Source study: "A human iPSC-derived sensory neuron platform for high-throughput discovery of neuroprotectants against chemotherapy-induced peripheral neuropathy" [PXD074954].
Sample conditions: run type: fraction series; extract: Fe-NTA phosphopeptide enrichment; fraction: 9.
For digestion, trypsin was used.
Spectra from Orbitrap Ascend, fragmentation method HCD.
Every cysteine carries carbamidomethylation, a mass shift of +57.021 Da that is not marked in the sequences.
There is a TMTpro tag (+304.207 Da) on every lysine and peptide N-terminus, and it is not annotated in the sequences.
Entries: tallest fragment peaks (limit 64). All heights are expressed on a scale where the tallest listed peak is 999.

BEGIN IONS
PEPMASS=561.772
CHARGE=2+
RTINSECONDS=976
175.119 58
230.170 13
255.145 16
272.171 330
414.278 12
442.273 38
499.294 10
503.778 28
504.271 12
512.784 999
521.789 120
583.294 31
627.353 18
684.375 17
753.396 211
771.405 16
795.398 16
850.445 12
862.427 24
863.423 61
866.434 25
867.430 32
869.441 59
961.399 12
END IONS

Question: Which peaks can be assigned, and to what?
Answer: 512.784 = parent-H3PO4++; 272.171 = y2; 753.396 = b6-H3PO4; 175.119 = y1; 442.273 = b1; 583.294 = y7-H3PO4; 627.353 = b4; 684.375 = b5; 255.145 = y2-NH3; 414.278 = a1; 850.445 = b7-H3PO4; 499.294 = b2

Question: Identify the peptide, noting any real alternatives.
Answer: HGGAGS(ph)PR
Posterior probability: 0.99

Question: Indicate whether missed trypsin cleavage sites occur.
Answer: No missed cleavages.